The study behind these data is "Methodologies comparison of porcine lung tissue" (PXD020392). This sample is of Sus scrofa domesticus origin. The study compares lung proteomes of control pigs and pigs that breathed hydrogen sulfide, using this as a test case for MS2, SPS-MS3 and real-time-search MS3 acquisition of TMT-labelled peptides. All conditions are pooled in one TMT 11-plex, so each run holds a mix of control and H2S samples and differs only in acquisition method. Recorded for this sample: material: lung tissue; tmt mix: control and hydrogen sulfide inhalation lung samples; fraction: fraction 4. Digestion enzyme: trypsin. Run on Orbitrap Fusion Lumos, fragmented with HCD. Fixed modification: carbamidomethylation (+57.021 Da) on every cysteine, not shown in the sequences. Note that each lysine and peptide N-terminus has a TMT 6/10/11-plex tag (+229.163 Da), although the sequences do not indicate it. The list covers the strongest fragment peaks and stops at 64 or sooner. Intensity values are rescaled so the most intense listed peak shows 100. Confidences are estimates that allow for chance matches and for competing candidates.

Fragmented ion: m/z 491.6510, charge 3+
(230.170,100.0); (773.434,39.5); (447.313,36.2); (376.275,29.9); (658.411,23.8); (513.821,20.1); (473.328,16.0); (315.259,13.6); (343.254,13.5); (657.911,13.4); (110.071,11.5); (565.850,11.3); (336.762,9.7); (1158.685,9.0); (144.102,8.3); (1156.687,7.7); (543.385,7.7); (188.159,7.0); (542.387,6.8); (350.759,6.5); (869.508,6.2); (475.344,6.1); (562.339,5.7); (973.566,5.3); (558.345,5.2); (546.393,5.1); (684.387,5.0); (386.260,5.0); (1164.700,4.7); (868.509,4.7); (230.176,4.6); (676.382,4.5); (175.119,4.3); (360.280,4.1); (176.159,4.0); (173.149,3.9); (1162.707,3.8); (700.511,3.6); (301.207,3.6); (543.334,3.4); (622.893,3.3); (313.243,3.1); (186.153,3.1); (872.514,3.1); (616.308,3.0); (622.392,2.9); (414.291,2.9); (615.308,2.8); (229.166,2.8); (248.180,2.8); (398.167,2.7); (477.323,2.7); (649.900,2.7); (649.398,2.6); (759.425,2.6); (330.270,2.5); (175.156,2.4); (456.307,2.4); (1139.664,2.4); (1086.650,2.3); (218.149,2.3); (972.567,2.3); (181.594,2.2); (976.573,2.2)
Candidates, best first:
1. IKPNDAK (firm)
Mods: only the fixed ones; Molecular formula: C58[13C]12H120N13[15N]3O17; Mass error: -1.3 ppm; Cleavages seen: 6 of 6; Observed mass: 1471.931 Da; Termini: one end was not made by the enzyme; Order taken from the database: none
Peak labels: intact tag 230.170, a1 315.259, b1 343.254, b2²⁺ 350.759, y1 376.275, int. PNDA 398.167, y2 447.313, b4²⁺ 456.307, b5²⁺ 513.821, y3 562.339, y6²⁺ 565.850, y4 676.382, int. KPND 684.387, b2 700.511, y5 773.434